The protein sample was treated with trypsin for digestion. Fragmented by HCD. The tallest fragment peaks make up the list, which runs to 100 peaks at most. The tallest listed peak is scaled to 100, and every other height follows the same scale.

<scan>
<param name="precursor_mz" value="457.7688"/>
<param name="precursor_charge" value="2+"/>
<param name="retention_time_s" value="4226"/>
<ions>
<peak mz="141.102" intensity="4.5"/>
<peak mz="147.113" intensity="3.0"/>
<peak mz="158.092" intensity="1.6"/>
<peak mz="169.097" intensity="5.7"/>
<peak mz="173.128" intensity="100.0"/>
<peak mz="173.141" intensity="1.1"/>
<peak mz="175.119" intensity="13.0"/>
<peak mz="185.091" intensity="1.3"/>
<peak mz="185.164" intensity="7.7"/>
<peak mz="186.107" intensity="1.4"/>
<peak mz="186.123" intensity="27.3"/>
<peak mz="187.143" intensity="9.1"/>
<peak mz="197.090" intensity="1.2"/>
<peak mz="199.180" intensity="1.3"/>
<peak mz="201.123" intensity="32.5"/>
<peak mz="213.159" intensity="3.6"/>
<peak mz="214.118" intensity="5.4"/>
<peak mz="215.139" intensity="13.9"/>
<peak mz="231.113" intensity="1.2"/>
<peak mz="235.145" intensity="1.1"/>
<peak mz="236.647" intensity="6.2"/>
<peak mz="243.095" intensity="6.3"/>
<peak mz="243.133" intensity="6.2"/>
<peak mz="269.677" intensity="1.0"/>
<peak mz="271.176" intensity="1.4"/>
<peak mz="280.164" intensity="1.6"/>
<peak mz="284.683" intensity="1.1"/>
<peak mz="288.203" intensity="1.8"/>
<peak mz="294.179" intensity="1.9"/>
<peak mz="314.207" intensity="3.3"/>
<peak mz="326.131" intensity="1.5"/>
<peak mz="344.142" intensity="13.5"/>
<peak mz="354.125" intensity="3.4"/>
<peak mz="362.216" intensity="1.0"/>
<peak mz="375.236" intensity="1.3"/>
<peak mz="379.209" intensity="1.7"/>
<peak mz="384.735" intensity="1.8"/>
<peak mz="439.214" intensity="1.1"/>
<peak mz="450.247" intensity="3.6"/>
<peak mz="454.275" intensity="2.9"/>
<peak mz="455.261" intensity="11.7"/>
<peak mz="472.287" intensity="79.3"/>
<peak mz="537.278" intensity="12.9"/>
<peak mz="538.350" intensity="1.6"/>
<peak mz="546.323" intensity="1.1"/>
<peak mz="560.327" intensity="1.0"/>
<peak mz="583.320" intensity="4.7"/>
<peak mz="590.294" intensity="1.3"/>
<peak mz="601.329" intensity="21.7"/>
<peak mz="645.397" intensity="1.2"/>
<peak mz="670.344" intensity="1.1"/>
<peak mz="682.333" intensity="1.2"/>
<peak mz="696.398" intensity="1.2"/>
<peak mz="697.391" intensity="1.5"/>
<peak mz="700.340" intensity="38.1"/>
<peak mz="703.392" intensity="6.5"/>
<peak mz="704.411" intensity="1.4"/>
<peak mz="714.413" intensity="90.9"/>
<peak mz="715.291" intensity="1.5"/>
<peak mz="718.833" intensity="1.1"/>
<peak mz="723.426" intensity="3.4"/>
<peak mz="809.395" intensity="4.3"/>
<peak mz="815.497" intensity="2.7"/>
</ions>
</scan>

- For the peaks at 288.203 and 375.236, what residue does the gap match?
  A difference of 87.033 is observed; it matches serine (S), residue mass 87.032.

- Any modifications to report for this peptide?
  No, none.

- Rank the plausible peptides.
  TVLEPSLR
Estimated probability: 99%

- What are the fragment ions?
  175.119 y1+
288.203 y2+
375.236 y3+
472.287 y4+
236.647 y4++
601.329 y5+
714.413 y6+
201.123 b2+
314.207 b3+
158.092 y1-NH3+
271.176 y2-NH3+
454.275 y4-H2O+
455.261 y4-NH3+
583.320 y5-H2O+
696.398 y6-H2O+
697.391 y6-NH3+
173.128 a2+
185.091 int PS
185.164 int VL-CO
213.159 int VL
215.139 int LE-CO
243.133 int LE
Looks chimeric with: NVYSAFGR [z=2] - b2+ 214.118, y3+ 379.209, y4+ 450.247, y5+ 537.278, y6+ 700.340